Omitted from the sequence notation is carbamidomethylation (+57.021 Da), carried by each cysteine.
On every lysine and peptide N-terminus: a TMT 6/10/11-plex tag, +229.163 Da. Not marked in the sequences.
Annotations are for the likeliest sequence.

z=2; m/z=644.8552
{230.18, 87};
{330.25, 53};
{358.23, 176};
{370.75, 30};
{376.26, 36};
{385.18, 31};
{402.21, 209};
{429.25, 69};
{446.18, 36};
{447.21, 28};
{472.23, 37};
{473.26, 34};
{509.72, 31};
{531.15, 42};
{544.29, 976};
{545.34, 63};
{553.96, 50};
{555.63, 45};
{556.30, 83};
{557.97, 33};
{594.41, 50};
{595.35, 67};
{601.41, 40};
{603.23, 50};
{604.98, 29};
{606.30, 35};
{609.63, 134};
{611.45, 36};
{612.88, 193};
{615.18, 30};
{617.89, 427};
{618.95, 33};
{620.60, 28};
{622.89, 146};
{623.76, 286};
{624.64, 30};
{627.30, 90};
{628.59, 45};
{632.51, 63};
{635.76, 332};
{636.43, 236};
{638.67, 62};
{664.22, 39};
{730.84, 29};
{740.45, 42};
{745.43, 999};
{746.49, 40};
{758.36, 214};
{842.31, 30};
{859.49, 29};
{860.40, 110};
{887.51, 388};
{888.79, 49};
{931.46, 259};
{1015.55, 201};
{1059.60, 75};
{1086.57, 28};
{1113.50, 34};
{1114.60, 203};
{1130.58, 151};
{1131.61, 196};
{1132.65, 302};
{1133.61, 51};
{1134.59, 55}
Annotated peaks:
* 402.21 = y3 +QVR
* 745.43 = y6 +TLE
* 860.40 = y7 +D
* 931.46 = y8 +A
* 358.23 = b1 +Q
* 429.25 = b2 +A
* 544.29 = b3 +D
* 758.36 = b5 +TL
* 887.51 = b6 +E
* 1015.55 = b7 +Q
* 1114.60 = b8 +V
* 385.18 = y3-NH3
* 740.45 = b5-H2O
* 330.25 = a1
* 859.49 = a6
* 1086.57 = a8
* 627.30 = b4-H2O or y5-NH3
* 635.76 = parent-H2O 2+
* 545.34 = b3 13C
* 746.49 = y6 13C
Proposed sequence: QADTLEQVR (confidence 99%)
Modified residues: only the fixed ones | Chemical formula: C51[13C]4H94N15[15N]O19 | Calculated monoisotopic mass: 1287.6986 Da | Share of listed intensity explained: 56% | Bond coverage: 7 of 8 | From protein: Rab GTPase-binding effector protein 2 (Rabep2, Q62835) | Neutral mass: 1287.696 Da

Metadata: The specimen is from Rattus norvegicus. Conditions of this sample: strain: Han Wistar (RjHan:WI); time: 12 weeks on diet; diet: CDAA and CSAA animals mixed in one TMT plex. The proteins were cleaved with trypsin. The instrument was Orbitrap Fusion Lumos, and the fragmentation method was CID. Fragment m/z values are accurate only to about 0.5.